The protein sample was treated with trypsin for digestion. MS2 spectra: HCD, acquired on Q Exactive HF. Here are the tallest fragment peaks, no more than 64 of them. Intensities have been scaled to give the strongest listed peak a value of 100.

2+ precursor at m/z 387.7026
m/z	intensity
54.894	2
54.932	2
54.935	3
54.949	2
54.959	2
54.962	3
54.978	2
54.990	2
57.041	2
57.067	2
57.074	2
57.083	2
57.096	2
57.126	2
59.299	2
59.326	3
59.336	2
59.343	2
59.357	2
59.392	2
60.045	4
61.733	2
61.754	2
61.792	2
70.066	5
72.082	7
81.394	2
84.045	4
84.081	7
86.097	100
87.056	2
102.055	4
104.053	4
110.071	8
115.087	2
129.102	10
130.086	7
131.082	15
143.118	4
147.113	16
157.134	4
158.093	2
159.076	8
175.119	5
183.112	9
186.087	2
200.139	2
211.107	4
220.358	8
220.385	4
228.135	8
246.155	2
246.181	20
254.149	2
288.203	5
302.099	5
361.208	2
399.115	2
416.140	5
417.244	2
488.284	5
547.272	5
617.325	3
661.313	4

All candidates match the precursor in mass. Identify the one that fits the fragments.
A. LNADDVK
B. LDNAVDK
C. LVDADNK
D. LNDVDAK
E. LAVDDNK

LNADDVK, listed as A.

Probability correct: 99%
Peak labels: 72.082 immonium V | 84.081 immonium K-NH3 | 86.097 immonium L/I | 87.056 immonium N | 129.102 y(1)-H2O | 130.086 y(1)-NH3 | 147.113 y(1) | 158.093 internal-NA-CO | 186.087 internal-NA | 200.139 a(2) | 211.107 b(2)-NH3 | 228.135 b(2) | 246.181 y(2) | 302.099 internal-ADD | 361.208 y(3) | 416.140 internal-NADD | 547.272 y(5) | 661.313 y(6)